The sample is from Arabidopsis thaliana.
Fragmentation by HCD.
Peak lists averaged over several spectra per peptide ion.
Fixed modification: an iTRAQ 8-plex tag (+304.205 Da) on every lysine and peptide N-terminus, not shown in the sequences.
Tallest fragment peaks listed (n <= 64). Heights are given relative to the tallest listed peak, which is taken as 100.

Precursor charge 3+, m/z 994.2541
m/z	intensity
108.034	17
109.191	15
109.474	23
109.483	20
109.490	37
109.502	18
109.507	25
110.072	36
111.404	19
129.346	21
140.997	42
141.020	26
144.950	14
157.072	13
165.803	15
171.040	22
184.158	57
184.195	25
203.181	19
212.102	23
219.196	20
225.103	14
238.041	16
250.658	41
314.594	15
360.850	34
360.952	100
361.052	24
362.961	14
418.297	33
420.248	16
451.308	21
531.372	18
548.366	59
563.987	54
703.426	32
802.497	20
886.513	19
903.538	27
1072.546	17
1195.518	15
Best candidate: LLGDVTIANGGVMPNIHSLLLPK
Match confidence: 0.90
Molecular formula: C121[13C]14H230N34[15N]2O36S | Matched intensity: 22% | From protein: Probable histone H2A.2 (At3g20670, Q9LHQ5) | Residues: 98-120 | Protein's organism: Arabidopsis thaliana
Assigned peaks:
- 110.07: H immonium
- 418.30: b1
- 451.31: y1
- 531.37: b2
- 548.37: y2
- 703.43: b4
- 802.50: b5
- 903.54: b6